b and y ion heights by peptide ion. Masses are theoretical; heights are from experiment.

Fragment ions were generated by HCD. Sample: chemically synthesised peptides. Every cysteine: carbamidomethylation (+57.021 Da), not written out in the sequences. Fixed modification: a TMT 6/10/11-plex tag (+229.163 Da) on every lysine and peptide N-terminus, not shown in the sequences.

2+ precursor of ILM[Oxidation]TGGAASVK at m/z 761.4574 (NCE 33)
343.2543 12 b1
376.2757 8 y1
456.3383 7 b2
475.3441 3 y2
562.3762 3 y3
603.3737 3 b3
633.4133 3 y4
704.4504 1 y5
761.4429 100 b5
818.4933 7 y7
919.5410 4 y8
1179.6605 1 y10

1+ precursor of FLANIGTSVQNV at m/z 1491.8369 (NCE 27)
377.2386 8 b1
490.3227 24 b2
561.3598 26 b3
675.4027 47 b4
788.4868 100 b5
845.5082 28 b6
931.4843 8 y9
946.5559 43 b7
1033.5880 37 b8
1132.6564 53 b9
1260.7150 43 b10
1374.7579 30 b11

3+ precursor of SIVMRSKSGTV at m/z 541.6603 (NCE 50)
118.0863 10 y1
219.1339 8 y2
317.2022 73 b1
408.7518 6 b5(2+)
430.2863 100 b2
529.3547 61 b3
547.8131 2 y8(2+)
597.3473 4 y9(2+)
660.3952 14 b4
720.4453 5 y5
807.4774 6 y6
903.5283 7 b6
1094.6189 2 y8

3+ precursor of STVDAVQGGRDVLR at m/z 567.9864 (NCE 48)
175.1190 59 y1
288.2030 8 y2
317.2022 13 b1
386.7249 2 y7(2+)
387.2714 30 y3
418.2499 25 b2
450.7541 2 y8(2+)
502.2984 9 y4
517.3184 15 b3
535.8069 11 y10(2+)
593.3204 2 y11(2+)
600.8303 2 b10(2+)
632.3453 100 b4
658.3438 8 b11(2+)
693.3784 1 y13(2+)
703.3824 24 b5
772.4424 1 y7
802.4508 5 b6

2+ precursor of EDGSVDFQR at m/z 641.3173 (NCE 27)
175.1190 24 y1
303.1775 2 y2
359.2128 10 b1
450.2459 100 y3
474.2397 41 b2
565.2729 2 y4
618.2932 7 b4
664.3413 1 y5
717.3616 9 b5
751.3734 1 y6
808.3948 29 y7
832.3886 79 b6
923.4218 7 y8
979.4570 9 b7
1107.5156 9 b8

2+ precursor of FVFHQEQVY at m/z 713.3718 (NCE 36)
182.0812 7 y1
281.1496 1 y2
377.2386 16 b1
380.7208 28 b4(2+)
444.7501 58 b5(2+)
476.3070 39 b2
509.2714 66 b6(2+)
573.3007 30 b7(2+)
623.3754 100 b3
760.4344 61 b4
888.4929 8 b5
1017.5355 8 b6
1145.5941 1 b7

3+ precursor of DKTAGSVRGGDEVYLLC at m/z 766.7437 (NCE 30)
179.0485 100 y1
292.1326 55 y2
345.1971 6 b1
351.7312 1 b2(2+)
402.2550 2 b3(2+)
405.2166 4 y3
437.7736 2 b4(2+)
637.3851 3 b8(2+)
694.4066 1 b10(2+)
751.9200 24 b11(2+)
816.4413 28 b12(2+)
865.9755 38 b13(2+)
947.5071 77 b14(2+)
1004.0492 50 b15(2+)
1060.5912 12 b16(2+)

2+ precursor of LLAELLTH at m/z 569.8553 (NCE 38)
156.0768 100 y1
257.1244 39 y2
343.2543 15 b1
370.2085 4 y3
456.3383 15 b2
483.2926 2 y4
527.3754 17 b3
656.4180 75 b4
769.5021 59 b5
882.5862 20 b6
983.6339 6 b7

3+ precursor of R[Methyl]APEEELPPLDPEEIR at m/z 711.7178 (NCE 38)
175.1190 7 y1
288.2030 17 y2
322.1741 2 y5(2+)
349.2133 5 b4(2+)
400.2870 2 b1
413.7346 16 b5(2+)
417.2456 5 y3
471.3241 1 b2
478.2560 78 b6(2+)
484.7560 14 y8(2+)
533.2824 41 y9(2+)
534.7980 35 b7(2+)
546.2882 1 y4
583.3243 16 b8(2+)
631.8508 1 b9(2+)
643.3409 100 y5
697.4194 2 b4
745.9062 9 b11(2+)
758.3679 9 y6
826.4620 6 b5
871.4520 7 y7
955.5046 42 b6
968.5048 30 y8
1065.5575 24 y9
1068.5887 21 b7
1178.6416 2 y10

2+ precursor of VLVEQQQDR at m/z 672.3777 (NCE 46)
175.1190 100 y1
290.1459 7 y2
329.2386 75 b1
418.2045 6 y3
442.3227 82 b2
541.3911 44 b3
546.2631 5 y4
670.4337 31 b4
674.3217 13 y5
798.4922 7 b5
803.3642 7 y6
902.4326 7 y7
1015.5167 11 y8

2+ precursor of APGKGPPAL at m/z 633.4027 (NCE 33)
300.1918 4 y3
301.2073 100 b1
397.2445 17 y4
406.2656 1 y6(2+)
406.7733 18 b4(2+)
434.7763 2 y7(2+)
435.2841 24 b5(2+)
454.2660 3 y5
455.2816 2 b3
483.3027 67 y8(2+)
483.8105 47 b6(2+)
567.8554 56 b8(2+)
812.5394 5 b4
868.5453 4 y7
869.5609 9 b5
965.5981 78 y8
966.6136 34 b6

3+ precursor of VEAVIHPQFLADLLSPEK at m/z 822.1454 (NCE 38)
301.6892 4 y3(2+)
329.2386 9 b1
345.2052 6 y4(2+)
376.2757 38 y1
439.7685 36 b6(2+)
458.2812 17 b2
488.2949 7 b7(2+)
505.3183 7 y2
529.3184 30 b3
552.3242 59 b8(2+)
602.3711 100 y3
625.8584 47 b9(2+)
628.3867 74 b4
682.4004 23 b10(2+)
689.4031 77 y4
717.9189 13 b11(2+)
741.4708 96 b5
775.4324 62 b12(2+)
793.9532 1 y12(2+)
802.4872 28 y5
831.9745 10 b13(2+)
878.5297 40 b6
888.5165 2 b14(2+)
915.5712 15 y6
932.0325 1 b15(2+)
1030.5981 13 y7
1101.6353 14 y8
1103.6411 2 b8
1214.7194 6 y9
1361.7878 4 y10
1586.8992 2 y12